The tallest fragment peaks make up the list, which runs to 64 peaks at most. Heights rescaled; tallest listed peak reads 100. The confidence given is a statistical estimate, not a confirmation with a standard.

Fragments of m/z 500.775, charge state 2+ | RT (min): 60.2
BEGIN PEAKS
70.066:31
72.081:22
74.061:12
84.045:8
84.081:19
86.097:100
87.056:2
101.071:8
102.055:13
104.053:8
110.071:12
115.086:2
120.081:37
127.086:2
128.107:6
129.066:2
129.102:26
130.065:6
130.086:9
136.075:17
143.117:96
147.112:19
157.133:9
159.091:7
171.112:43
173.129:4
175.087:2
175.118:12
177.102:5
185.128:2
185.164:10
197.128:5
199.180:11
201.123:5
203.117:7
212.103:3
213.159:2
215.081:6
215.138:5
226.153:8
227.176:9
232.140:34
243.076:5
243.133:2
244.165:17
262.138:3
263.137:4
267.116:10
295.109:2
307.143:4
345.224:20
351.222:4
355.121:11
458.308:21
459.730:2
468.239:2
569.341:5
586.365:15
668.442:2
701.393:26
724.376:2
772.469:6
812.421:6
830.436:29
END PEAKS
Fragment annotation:
y1 +R	175.118
y2 +G	232.140
y3 +L	345.224
y4 +L	458.308
y5 +Q	586.365
y6 +D	701.393
y7 +E	830.436
b2 +GL	171.112
y5-NH3	569.341
y7-H2O	812.421
a2	143.117
internal LL-CO	199.180
internal LE-CO	215.138
internal LL	227.176
internal LE	243.133
imm E-H2O	84.045
imm L/I	86.097
imm Q	101.071
imm E	102.055
Sequence: GLEDQLLGR
Reliability: 99%
Other possibilities: none
Mods: none
Calculated monoisotopic mass: 999.5349 Da
Share of listed intensity explained: 55%
Measured neutral mass: 999.535 Da
Residues the ladder does not order: G1-L2

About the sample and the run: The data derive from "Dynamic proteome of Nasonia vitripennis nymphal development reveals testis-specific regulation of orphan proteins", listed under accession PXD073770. The sample was prepared from Nasonia vitripennis. Enzyme used for proteolysis: trypsin. Data were collected on Q Exactive HF.